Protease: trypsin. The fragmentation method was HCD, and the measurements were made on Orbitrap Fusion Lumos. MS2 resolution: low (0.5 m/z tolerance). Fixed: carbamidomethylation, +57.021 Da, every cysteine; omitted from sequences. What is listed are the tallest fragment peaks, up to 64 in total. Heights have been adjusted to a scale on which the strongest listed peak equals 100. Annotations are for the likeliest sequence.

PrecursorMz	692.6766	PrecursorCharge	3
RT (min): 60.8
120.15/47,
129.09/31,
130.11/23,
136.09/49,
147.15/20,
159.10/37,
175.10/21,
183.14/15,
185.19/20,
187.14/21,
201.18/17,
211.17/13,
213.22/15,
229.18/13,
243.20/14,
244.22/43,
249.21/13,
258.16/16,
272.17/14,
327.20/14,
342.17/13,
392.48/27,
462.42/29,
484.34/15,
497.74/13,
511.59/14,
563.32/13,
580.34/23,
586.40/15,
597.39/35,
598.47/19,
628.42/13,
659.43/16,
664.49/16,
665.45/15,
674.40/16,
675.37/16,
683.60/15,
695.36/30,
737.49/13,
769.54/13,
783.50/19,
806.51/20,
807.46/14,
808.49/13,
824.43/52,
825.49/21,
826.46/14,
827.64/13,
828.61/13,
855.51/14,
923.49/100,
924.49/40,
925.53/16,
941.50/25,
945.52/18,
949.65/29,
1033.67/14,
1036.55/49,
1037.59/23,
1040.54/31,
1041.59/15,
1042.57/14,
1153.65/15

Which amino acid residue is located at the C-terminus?
Residue: arginine (R).

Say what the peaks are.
{"129.09": "a1", "136.09": "imm Y", "159.10": "imm W", "175.10": "y1", "185.19": "b3^2", "244.22": "a2", "272.17": "b2", "392.48": "b6^2", "462.42": "y7^2 or b8-H2O^2", "484.34": "b4", "563.32": "y4-NH3", "580.34": "y4", "597.39": "b5", "695.36": "y5", "783.50": "b6", "824.43": "y6", "825.49": "y6+i", "923.49": "y7", "924.49": "y7+i", "941.50": "b8", "1036.55": "y8", "1037.59": "y8+i", "1040.54": "b9", "1041.59": "b9+i", "1153.65": "b10"}

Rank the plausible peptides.
  RDPDLWASVLVEDNQYR (firm)

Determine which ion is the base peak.
The peak at m/z 923.49 belongs to y7, i.e. the last 7 residues (VEDNQYR), charge 1+.

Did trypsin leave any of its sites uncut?
1; cleavage was missed after R1.

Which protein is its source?
Clathrin heavy chain (A0A913Y4L1), residues 952 to 968.